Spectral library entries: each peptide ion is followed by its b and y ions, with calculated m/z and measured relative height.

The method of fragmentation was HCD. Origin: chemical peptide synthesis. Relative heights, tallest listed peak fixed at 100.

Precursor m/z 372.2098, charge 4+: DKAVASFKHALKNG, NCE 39
190.082 : 30 (y2)
243.140 : 11 (b5^2+)
244.129 : 63 (b2)
315.166 : 100 (b3)
318.177 : 48 (y3)
320.182 : 35 (y6^2+)
390.221 : 9 (b11^3+)
414.235 : 55 (b4)
431.261 : 18 (y4)
485.272 : 29 (b5)
492.767 : 18 (b9^2+)
501.280 : 32 (y9^2+)
502.298 : 24 (y5)
528.285 : 13 (b10^2+)
536.799 : 9 (y10^2+)
639.357 : 28 (y6)
767.452 : 9 (y7)

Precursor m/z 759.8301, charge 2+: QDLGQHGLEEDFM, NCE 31
150.058 : 72 (y1)
244.093 : 50 (b2)
297.127 : 100 (y2)
357.177 : 18 (b3)
412.154 : 3 (y3)
414.198 : 6 (b4)
489.736 : 8 (b9^2+)
554.257 : 6 (b10^2+)
611.770 : 60 (b11^2+)
679.316 : 12 (b6)
685.305 : 7 (b12^2+)
736.337 : 10 (b7)
849.421 : 19 (b8)
977.403 : 13 (y8)
978.464 : 18 (b9)
1107.506 : 14 (b10)
1162.483 : 13 (y10)
1222.533 : 60 (b11)
1275.567 : 10 (y11)
1369.602 : 10 (b12)

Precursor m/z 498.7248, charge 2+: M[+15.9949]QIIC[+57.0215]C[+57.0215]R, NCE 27
175.119 : 6 (y1)
276.101 : 44 (b2)
304.636 : 3 (y4^2+)
335.150 : 8 (y2)
389.185 : 31 (b3)
495.180 : 49 (y3)
502.269 : 3 (b4)
608.264 : 100 (y4)
721.348 : 84 (y5)
849.407 : 13 (y6)

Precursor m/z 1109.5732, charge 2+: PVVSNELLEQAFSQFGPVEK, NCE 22
147.113 : 1 (y1)
197.128 : 1 (b2)
276.155 : 1 (y2)
472.277 : 1 (y4)
497.272 : 1 (b5)
529.298 : 1 (y5)
626.314 : 1 (b6)
676.366 : 1 (y6)
739.398 : 1 (b7)
804.425 : 1 (y7)
852.483 : 1 (b8)
891.457 : 1 (y8)
961.978 : 1 (y17^2+)
981.525 : 1 (b9)
1038.526 : 1 (y9)
1109.563 : 100 (y10)
1109.584 : 100 (b10)
1180.621 : 1 (b11)
1237.621 : 1 (y11)
1327.689 : 1 (b12)
1366.664 : 2 (y12)
1746.870 : 1 (b16)

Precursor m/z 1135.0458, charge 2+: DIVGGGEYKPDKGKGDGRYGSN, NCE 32
229.118 : 31 (b2)
328.187 : 11 (b3)
628.294 : 36 (b7)
653.300 : 100 (y6)
675.823 : 15 (y13^2+)
739.871 : 13 (y14^2+)
791.357 : 13 (b8)
821.403 : 28 (y15^2+)
825.349 : 17 (y8)
914.435 : 17 (y17^2+)
919.452 : 11 (b9)
942.945 : 10 (y18^2+)
971.456 : 37 (y19^2+)
1010.465 : 38 (y10)
1020.990 : 44 (y20^2+)
1069.019 : 29 (b21^2+)
1077.532 : 66 (y21^2+)
1131.532 : 54 (b11)
1138.560 : 66 (y11)
1259.627 : 13 (b12)
1350.640 : 67 (y13)

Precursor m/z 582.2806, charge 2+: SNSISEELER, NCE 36
175.119 : 16 (y1)
202.082 : 37 (b2)
289.114 : 19 (b3)
304.162 : 5 (y2)
402.198 : 1 (b4)
417.246 : 10 (y3)
489.230 : 1 (b5)
546.288 : 15 (y4)
675.331 : 13 (y5)
762.363 : 100 (y6)
875.447 : 19 (y7)
962.479 : 31 (y8)
1076.522 : 1 (y9)

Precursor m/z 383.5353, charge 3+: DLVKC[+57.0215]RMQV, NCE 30
118.086 : 100 (y1)
229.118 : 29 (b2)
386.710 : 8 (b6^2+)
411.210 : 21 (y6^2+)
452.231 : 37 (b7^2+)
460.744 : 32 (y7^2+)
516.260 : 6 (b8^2+)
533.286 : 3 (y4)
693.317 : 18 (y5)
821.412 : 4 (y6)

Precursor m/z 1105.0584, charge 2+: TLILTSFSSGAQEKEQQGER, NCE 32
175.119 : 14 (y1)
215.139 : 100 (b2)
304.162 : 4 (y2)
328.223 : 86 (b3)
361.183 : 20 (y3)
441.307 : 21 (b4)
489.242 : 15 (y4)
542.355 : 7 (b5)
617.300 : 24 (y5)
629.387 : 5 (b6)
673.818 : 4 (y12^2+)
717.334 : 8 (y13^2+)
746.343 : 23 (y6)
790.869 : 14 (y14^2+)
834.385 : 19 (y15^2+)
874.438 : 30 (y7)
884.908 : 31 (y16^2+)
941.451 : 42 (y17^2+)
997.993 : 26 (y18^2+)
1003.480 : 18 (y8)
1054.535 : 5 (y19^2+)
1131.539 : 23 (y9)
1202.576 : 13 (y10)
1259.597 : 43 (y11)
1346.630 : 42 (y12)
1433.661 : 76 (y13)
1580.730 : 38 (y14)
1592.817 : 4 (b15)
1667.762 : 47 (y15)
1768.810 : 33 (y16)
1881.894 : 15 (y17)

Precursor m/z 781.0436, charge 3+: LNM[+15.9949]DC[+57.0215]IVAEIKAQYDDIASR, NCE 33
175.119 : 40 (y1)
228.134 : 34 (b2)
446.272 : 31 (y4)
561.299 : 26 (y5)
583.794 : 28 (y10^2+)
640.336 : 26 (y11^2+)
704.857 : 16 (y12^2+)
740.376 : 52 (y13^2+)
789.910 : 50 (y14^2+)
839.389 : 37 (y7)
846.452 : 30 (y15^2+)
926.467 : 25 (y16^2+)
967.448 : 25 (y8)
983.981 : 29 (y17^2+)
1038.485 : 100 (y9)
1057.498 : 18 (y18^2+)
1166.580 : 28 (y10)

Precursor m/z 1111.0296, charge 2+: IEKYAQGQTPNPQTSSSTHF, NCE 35
243.134 : 23 (b2)
303.145 : 90 (y2)
371.229 : 17 (b3)
404.193 : 26 (y3)
491.225 : 16 (y4)
534.292 : 61 (b4)
578.257 : 27 (y5)
605.329 : 25 (b5)
665.289 : 31 (y6)
733.388 : 14 (b6)
766.337 : 40 (y7)
844.387 : 10 (y16^2+)
894.395 : 6 (y8)
918.468 : 5 (b8)
991.448 : 100 (y9)
1105.491 : 8 (y10)
1202.544 : 47 (y11)
1230.611 : 6 (b11)
1303.591 : 11 (y12)
1488.671 : 10 (y14)

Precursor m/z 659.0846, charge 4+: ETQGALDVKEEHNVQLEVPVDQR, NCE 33
175.119 : 4 (y1)
231.098 : 3 (b2)
303.178 : 52 (y2)
307.666 : 49 (y5^2+)
357.201 : 1 (y6^2+)
359.156 : 1 (b3)
418.204 : 13 (y3)
487.215 : 2 (b5)
517.273 : 13 (y4)
517.586 : 1 (b14^3+)
600.299 : 1 (b6)
614.326 : 100 (y5)
640.338 : 1 (y16^3+)
669.320 : 1 (b12^2+)
713.394 : 13 (y6)
715.326 : 1 (b7)
726.342 : 3 (b13^2+)
759.061 : 1 (y20^3+)
775.876 : 6 (b14^2+)
781.900 : 4 (y13^2+)
814.394 : 1 (b8)
820.406 : 1 (b22^3+)
839.905 : 4 (b15^2+)
842.437 : 9 (y7)
846.421 : 2 (y14^2+)
896.447 : 4 (b16^2+)
910.469 : 1 (y15^2+)
955.521 : 6 (y8)
960.969 : 4 (b17^2+)
1083.579 : 4 (y9)
1108.563 : 1 (b20^2+)
1109.577 : 1 (y19^2+)
1182.648 : 1 (y10)
1562.792 : 1 (y13)